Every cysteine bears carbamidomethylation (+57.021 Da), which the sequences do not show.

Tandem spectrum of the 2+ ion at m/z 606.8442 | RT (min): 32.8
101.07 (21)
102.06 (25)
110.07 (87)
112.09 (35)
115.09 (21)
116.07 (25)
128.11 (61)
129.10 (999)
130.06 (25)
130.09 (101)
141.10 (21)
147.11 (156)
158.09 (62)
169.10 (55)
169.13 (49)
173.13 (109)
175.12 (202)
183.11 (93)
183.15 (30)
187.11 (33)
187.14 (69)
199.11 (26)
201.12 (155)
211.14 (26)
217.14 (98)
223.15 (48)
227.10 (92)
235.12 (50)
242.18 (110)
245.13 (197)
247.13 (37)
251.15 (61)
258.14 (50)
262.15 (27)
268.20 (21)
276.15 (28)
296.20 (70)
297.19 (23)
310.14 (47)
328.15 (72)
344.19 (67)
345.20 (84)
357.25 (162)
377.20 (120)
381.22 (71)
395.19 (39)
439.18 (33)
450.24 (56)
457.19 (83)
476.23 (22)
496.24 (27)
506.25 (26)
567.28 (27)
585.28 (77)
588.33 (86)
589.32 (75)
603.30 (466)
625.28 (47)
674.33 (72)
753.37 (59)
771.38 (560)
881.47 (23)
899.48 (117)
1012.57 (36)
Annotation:
| m/z | ion |
|---|---|
| 147.11 | y1 |
| 276.15 | y2 |
| 377.20 | y3 |
| 506.25 | y4 |
| 603.30 | y5 |
| 674.33 | y6 |
| 771.38 | y7 |
| 899.48 | y8 |
| 450.24 | y8^2+ |
| 1012.57 | y9 |
| 201.12 | b2 |
| 129.10 | y1-H2O |
| 130.09 | y1-NH3 |
| 258.14 | y2-H2O |
| 585.28 | y5-H2O |
| 753.37 | y7-H2O |
| 881.47 | y8-H2O |
| 183.11 | b2-H2O |
| 296.20 | b3-H2O |
| 173.13 | a2 |
| 297.19 | internal KPA |
| 310.14 | internal PET-H2O |
| 328.15 | internal PET |
| 395.19 | internal PAPE |
| 457.19 | internal PETE |
| 496.24 | internal PAPET |
| 625.28 | internal PAPETE |
| 102.06 | imm. E |
Best match: VTIKPAPETEK (very high, 99%)
PTMs: none
Elemental formula: C54H93N13O18
Calculated mass: 1211.6762 Da
Precursor error: -1.9 ppm
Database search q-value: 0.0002
Organism: Homo sapiens
Neutral mass: 1211.674 Da
Stretches of unproven order: V1-T2

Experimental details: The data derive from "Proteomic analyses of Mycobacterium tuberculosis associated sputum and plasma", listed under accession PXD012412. Species listed for the study: Mycobacterium tuberculosis and Homo sapiens. Experimental condition: extract: FASP tryptic digest. The proteins had been digested by trypsin. Run on Q Exactive, fragmented with HCD.